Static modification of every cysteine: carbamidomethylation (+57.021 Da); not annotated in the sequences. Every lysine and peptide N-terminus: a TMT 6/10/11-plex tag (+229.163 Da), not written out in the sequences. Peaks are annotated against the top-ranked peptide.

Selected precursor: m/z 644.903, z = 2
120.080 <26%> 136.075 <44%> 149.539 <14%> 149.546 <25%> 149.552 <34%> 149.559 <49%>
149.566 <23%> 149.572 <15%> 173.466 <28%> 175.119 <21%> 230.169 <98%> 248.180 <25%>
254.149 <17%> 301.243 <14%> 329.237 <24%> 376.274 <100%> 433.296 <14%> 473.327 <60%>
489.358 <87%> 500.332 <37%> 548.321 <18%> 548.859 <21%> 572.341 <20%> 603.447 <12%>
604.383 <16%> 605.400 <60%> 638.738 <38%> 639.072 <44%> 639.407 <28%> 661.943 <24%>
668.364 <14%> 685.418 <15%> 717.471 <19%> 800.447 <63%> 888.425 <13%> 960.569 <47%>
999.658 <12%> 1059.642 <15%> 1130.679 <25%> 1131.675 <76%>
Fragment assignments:
m/z 376.274: y1 +K
m/z 489.358: y2 +I
m/z 604.383: y3 +D
m/z 717.471: y4 +L
m/z 960.569: y6 +GW
m/z 329.237: b1 +V
m/z 572.341: b3 +GW
m/z 685.418: b4 +L
m/z 800.447: b5 +D
m/z 301.243: a1
m/z 230.169: intact tag
ID: VGWLDIK
Match probability: 99%
Modifications: only the fixed ones
Elemental formula: C56[13C]8H103N11[15N]2O14
Matched intensity: 38%
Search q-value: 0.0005
Protein: SWIRM domain-containing protein (CTHT_0011140, G0S0T2)
Protein's organism: Chaetomium thermophilum
Measured neutral mass: 1287.791 Da
Residues the ladder does not order: G2-W3

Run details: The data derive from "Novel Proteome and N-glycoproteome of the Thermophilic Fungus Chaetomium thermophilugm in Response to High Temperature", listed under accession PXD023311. The sample was prepared from Thermochaetoides thermophila. Sample conditions: strain: CGMCC 3.17990; material: mycelium; medium: CCM medium; time: 3 days growth; temperature: 30, 50 and 55 °C mixed in one TMT set; fraction: 18. Enzyme: trypsin. Measured on Q Exactive Plus (HCD).